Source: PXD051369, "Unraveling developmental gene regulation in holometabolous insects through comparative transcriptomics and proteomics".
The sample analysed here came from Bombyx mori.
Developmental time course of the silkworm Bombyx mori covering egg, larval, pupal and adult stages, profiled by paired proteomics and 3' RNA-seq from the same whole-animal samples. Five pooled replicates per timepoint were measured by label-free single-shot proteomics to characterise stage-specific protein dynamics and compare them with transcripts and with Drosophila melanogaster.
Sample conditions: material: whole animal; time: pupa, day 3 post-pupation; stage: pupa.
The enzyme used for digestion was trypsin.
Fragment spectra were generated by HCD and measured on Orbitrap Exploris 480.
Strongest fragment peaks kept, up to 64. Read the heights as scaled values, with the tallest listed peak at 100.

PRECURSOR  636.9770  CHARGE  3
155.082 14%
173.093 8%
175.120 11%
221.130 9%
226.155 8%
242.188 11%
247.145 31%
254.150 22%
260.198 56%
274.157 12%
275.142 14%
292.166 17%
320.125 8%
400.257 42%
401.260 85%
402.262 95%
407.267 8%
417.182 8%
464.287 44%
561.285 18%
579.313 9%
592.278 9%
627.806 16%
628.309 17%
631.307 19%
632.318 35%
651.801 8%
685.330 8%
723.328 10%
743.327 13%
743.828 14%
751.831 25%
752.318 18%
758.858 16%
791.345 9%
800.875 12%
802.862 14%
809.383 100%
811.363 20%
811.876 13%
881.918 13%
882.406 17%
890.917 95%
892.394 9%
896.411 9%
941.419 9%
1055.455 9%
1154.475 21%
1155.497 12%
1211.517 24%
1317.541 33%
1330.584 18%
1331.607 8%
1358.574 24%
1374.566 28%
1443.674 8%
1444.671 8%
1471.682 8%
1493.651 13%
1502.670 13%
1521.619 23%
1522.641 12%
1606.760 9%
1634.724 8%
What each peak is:
260.198,y2 +LK
407.267,y3 +F
464.287,y4 +G
579.313,y5 +D
627.806,y10 2+
685.330,y11 2+ +D
758.858,y12 2+ +F
809.383,y13 2+ +T
890.917,y14 2+ +Y
292.166,b2 +KY
592.278,b9 2+
1330.584,b10 +F
723.328,b11 2+ +D
1502.670,b12 +G
751.831,b12 2+
881.918,b14 2+ +FL
242.188,y2-H2O
800.875,y13-NH3 2+
882.406,y14-NH3 2+
274.157,b2-H2O
275.142,b2-NH3
743.327,b12-NH3 2+
631.307,p-NH3 3+
320.125,internal-FDG
628.309,y10 2+ iso1
743.828,b12-NH3 2+ iso1
Best match: KYTFDREENFDGFLK - 99%
Monoisotopic mass: 1907.9054 Da | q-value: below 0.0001 | Taxon: Bombyx mori | Precursor neutral mass: 1907.909 Da